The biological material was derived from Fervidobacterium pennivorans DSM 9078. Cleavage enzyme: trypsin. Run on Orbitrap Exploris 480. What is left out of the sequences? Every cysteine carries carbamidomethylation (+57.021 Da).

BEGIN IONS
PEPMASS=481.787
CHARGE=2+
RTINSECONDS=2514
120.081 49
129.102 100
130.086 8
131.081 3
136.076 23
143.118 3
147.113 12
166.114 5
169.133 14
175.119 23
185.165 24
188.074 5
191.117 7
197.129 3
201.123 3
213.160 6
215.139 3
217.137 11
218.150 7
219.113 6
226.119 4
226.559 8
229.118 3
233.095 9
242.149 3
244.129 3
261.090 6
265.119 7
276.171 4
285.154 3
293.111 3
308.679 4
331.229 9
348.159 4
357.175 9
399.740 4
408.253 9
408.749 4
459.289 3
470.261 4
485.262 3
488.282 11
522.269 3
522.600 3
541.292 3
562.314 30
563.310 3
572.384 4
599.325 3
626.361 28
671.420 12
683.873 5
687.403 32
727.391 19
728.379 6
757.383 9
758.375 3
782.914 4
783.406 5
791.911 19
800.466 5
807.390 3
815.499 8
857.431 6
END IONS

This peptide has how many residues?
8 residues long.

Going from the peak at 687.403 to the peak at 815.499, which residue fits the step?
That is a gap of 128.096, so it matches lysine (K) (residue mass 128.095).

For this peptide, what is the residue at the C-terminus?
Residue: lysine (K).

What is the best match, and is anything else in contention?
FKDLQLAK
Probability correct: 99%

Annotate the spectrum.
{"120.081": "imm F", "129.102": "y1-H2O", "130.086": "y1-NH3", "147.113": "y1", "201.123": "y2-NH3", "218.150": "y2", "244.129": "b4-NH3++", "276.171": "b2", "357.175": "internal DLQ", "399.740": "y7-NH3++", "408.253": "y7++", "459.289": "y4", "470.261": "internal DLQL", "687.403": "y6", "815.499": "y7"}

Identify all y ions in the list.
y1, y2, y4, y6 and y7.

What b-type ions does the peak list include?
b2.

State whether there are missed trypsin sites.
The missed-cleavage count is 1, with no cut after K2.

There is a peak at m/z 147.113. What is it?
The identity of the m/z 147.113 peak is y1: the last residue (K), charge 1+.